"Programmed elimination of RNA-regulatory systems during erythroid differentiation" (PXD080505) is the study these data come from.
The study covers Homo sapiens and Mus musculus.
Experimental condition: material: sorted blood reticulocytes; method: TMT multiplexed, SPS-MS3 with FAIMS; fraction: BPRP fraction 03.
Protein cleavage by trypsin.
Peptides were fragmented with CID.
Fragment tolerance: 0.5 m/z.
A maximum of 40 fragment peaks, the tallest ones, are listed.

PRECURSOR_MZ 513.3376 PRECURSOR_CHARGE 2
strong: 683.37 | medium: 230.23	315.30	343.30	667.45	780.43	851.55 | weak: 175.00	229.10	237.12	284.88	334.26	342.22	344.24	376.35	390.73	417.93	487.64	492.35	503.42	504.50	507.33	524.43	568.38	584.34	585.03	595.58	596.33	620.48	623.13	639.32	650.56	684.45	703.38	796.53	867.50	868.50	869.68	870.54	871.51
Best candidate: [+229.1629]-LPQVLAR [good, 95%]
PTMs: a TMT 6/10/11-plex tag on the N-terminus
Molecular formula: C44[13C]4H85N12[15N]O11
Calculated mass: 1024.6596 Da
Precursor mass error: +1.0 ppm
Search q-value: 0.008
Species: Mus musculus
Observed mass: 1024.661 Da
Residues the ladder does not order: P2-Q3
Assignments:
y1: 175.00
y6: 683.37
b1: 343.30
b3: 568.38
b4: 667.45
b5: 780.43
b6: 851.55
y2-NH3: 229.10
a1: 315.30
precursor-H2O 2+: 504.50
y6 iso1: 684.45